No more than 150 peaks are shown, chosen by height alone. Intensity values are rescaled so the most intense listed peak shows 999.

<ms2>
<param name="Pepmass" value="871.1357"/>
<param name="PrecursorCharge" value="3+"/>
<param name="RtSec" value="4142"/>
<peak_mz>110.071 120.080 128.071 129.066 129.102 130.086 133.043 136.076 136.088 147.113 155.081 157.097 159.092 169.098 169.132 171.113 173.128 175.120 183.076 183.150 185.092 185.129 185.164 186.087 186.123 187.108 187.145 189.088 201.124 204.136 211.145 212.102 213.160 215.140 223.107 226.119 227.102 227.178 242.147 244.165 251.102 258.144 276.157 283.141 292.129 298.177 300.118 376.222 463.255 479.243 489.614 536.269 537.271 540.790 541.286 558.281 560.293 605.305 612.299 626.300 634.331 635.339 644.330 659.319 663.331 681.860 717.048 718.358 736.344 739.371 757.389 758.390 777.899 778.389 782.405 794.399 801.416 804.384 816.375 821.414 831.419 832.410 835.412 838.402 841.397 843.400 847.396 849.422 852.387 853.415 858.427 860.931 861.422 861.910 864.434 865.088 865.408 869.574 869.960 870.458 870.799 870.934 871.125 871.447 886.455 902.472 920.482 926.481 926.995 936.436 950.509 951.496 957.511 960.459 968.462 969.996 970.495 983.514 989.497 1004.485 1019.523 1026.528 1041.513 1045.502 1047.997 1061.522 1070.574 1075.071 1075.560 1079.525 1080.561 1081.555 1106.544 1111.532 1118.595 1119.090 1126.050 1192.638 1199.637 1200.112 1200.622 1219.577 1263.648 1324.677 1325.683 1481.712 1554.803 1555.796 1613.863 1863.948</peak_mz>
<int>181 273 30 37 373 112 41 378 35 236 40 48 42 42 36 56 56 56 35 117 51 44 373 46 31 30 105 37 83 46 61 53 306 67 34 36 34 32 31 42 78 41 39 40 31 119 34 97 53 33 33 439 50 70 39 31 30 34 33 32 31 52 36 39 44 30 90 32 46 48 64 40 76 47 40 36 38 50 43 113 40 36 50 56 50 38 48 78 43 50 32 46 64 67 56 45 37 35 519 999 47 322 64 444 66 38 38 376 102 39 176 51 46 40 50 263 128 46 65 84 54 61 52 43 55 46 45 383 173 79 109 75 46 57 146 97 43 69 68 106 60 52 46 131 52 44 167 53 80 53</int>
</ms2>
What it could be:
1) VLYSPISPLSPGHALEPAFVPYEK (confidence 0.90)
Chemical formula: C125H187N27O34
Calculated monoisotopic mass: 2610.3734 Da
Precursor mass error: +4.6 ppm
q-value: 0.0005
Taxon: Mus musculus
Peaks accounted for: 536.269 = y4; 1075.071 = y20^2; 136.076 = Y immonium; 926.481 = y17^2; 129.102 = y1-H2O; 185.164 = a2; 213.160 = b2; 120.080 = F immonium; 969.996 = y18^2; 147.113 = y1; 110.071 = H immonium; 950.509 = y8; 1554.803 = y14; 1118.595 = y21^2; 970.495 = y18^2 13C; 298.177 = int(SPI); 183.150 = int(PI-CO); 821.414 = y15^2; 130.086 = y1-NH3; 1200.112 = y22^2; 376.222 = b3; 1119.090 = y21^2 13C; 201.124 = int(IS); 1079.525 = y9; 251.102 = int(YS); 777.899 = y14^2; 1192.638 = y10; 871.125 = precursor^3; 1026.528 = y19^2; 211.145 = int(PI); 1200.622 = y22^2 13C; 173.128 = int(IS-CO); 463.255 = b4; 1555.796 = y14 13C; 635.339 = y5; 185.092 = int(SP); 537.271 = y4 13C; 157.097 = int(SP-CO); 1263.648 = y11; 1061.522 = y9-H2O; 185.129 = int(AL); 169.098 = int(PA); 258.144 = y2-H2O; 782.405 = y6; 155.081 = int(PG); 276.157 = y2; 605.305 = int(PGHALE); 227.102 = int(EP); 223.107 = int(YS-CO)

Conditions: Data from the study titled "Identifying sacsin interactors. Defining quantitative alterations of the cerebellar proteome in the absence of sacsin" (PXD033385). Species listed for the study: Homo sapiens and Mus musculus. Conditions of this sample: strain: C57BL/6; material: cerebellum; genotype: wild type; extract: whole tissue lysate (8 M urea); method: Orbitrap Exploris 480. The protease here was trypsin. Precursors were fragmented using HCD.